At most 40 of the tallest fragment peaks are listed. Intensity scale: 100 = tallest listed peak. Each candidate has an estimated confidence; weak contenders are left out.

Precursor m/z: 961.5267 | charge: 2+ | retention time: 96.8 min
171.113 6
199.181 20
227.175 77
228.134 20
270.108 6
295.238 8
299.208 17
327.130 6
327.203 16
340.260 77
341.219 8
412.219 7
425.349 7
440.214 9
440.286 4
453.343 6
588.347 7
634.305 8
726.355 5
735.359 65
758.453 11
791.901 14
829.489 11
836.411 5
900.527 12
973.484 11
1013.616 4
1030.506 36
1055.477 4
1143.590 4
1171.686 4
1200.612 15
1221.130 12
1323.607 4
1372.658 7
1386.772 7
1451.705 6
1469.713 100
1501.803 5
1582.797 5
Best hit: LLLLPGDGIGPEISAEAEK 99%
Modified residues: none; Calculated monoisotopic mass: 1921.0408 Da; Error: -1.0 ppm; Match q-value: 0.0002; Order taken from the database: G6-D7, P11-I13, S14-K19
Matched peaks: 634.305 y6; 973.484 y9; 1030.506 y10; 1143.590 y11; 1200.612 y12; 1372.658 y14; 1469.713 y15; 735.359 y15(2+); 1582.797 y16; 791.901 y16(2+); 227.175 b2; 340.260 b3; 453.343 b4; 1451.705 y15-H2O; 726.355 y15-H2O(2+); 199.181 a2; 425.349 a4; 171.113 int. GI; 228.134 int. GIG; 270.108 int. PGD; 327.130 int. PGDG; 440.214 int. PGDGI

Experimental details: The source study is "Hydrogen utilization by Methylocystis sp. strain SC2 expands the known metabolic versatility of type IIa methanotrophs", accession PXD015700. The sample originates from Methylocystis hydrogenophila. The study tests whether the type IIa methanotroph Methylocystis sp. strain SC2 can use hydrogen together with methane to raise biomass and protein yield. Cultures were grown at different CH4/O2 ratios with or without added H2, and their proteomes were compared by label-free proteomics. Recorded for this sample: strain: SC2; material: cells. Digestion of the proteins employed trypsin. Instrument = Q Exactive.